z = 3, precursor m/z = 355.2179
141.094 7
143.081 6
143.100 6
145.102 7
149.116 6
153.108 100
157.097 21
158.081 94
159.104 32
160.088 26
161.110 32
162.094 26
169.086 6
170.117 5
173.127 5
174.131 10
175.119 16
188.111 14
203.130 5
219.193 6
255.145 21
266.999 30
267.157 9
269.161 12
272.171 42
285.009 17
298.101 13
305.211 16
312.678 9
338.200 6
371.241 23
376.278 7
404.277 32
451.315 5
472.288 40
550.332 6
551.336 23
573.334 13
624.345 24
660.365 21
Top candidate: (+304.21)-VSTTVPR
How sure: secure
Mods: an iTRAQ 8-plex tag on the N-terminus
Formula: C39[13C]7H82N13[15N]O14
Theoretical neutral mass: 1062.6340 Da
Mass error: -2.0 ppm
Bonds covered: 6 of 6
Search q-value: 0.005
Protein match: 60S ribosomal protein L3 (PHATR_13361, B5Y405)
Position in protein: 260-266
Species: Phaeodactylum tricornutum
Neutral mass: 1062.632 Da
Marked peaks:
141.094 7 ?
143.081 6 ?
143.100 6 ?
145.102 7 ?
149.116 6 ?
153.108 100 ?
157.097 21 ?
158.081 94 ?
159.104 32 ?
160.088 26 ?
161.110 32 ?
162.094 26 ?
169.086 6 ?
170.117 5 ?
173.127 5 ?
174.131 10 ?
175.119 16 y1
188.111 14 ?
203.130 5 ?
219.193 6 ?
255.145 21 y2-NH3
266.999 30 ?
267.157 9 ?
269.161 12 ?
272.171 42 y2
285.009 17 ?
298.101 13 ?
305.211 16 cleaved tag
312.678 9 ?
338.200 6 ?
371.241 23 y3
376.278 7 ?
404.277 32 b1
451.315 5 ?
472.288 40 y4
550.332 6 ?
551.336 23 ?
573.334 13 y5
624.345 24 ?
660.365 21 y6

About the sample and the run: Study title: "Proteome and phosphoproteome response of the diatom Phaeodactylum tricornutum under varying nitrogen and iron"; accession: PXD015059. The biological material was derived from Phaeodactylum tricornutum. Recorded for this sample: material: cells. Proteins were proteolysed with trypsin. Instrument | LTQ Orbitrap Velos.